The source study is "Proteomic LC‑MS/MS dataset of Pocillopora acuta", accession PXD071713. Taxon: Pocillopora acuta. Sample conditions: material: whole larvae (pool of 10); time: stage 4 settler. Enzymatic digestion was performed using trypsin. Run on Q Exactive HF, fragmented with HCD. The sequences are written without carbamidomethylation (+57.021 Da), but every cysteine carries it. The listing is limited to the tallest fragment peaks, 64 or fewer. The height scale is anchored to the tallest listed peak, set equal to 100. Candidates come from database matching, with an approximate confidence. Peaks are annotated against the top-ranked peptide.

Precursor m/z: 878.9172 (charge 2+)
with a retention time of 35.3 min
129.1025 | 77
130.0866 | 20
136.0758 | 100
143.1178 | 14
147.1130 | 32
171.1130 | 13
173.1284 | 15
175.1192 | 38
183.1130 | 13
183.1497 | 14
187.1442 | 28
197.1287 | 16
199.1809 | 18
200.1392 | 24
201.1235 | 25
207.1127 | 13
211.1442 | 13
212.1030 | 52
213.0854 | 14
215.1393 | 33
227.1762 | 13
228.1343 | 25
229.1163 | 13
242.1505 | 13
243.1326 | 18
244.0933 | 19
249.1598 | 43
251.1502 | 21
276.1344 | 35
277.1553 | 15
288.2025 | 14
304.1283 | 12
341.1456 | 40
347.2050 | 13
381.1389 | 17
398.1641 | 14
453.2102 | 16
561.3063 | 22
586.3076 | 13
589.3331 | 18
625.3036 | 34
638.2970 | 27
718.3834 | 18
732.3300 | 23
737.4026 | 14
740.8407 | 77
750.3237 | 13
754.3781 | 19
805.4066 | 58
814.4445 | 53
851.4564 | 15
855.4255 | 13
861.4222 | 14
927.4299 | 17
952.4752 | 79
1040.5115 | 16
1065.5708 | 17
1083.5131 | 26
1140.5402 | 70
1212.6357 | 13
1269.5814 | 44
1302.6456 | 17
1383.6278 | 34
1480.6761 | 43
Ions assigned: 175.1192 [y1] | 347.2050 [y3] | 589.3331 [y5] | 805.4066 [y7] | 952.4752 [y8] | 1083.5131 [y9] | 1140.5402 [y10] | 1269.5814 [y11] | 1383.6278 [y12] | 1480.6761 [y13] | 740.8407 [y13(2+)] | 277.1553 [b2] | 732.3300 [y13-NH3(2+)] | 249.1598 [a2] | 183.1497 [int(LP-CO)] | 187.1442 [int(IT-CO)] | 197.1287 [int(IT-H2O)] | 211.1442 [int(LP)] | 212.1030 [int(PN)] | 215.1393 [int(IT)] | 243.1326 [int(EI)] | 244.0933 [int(NE)] | 341.1456 [int(PNE)] | 136.0758 [Y immonium]
Sequence: YLPNEGMFSEEITAR [very strong]
Modifications: none
Molecular formula: C77H117N19O26S
Error: +3.4 ppm
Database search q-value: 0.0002
Source protein: Uncharacterized protein (PMEA_00006604, A0AAU9WK92)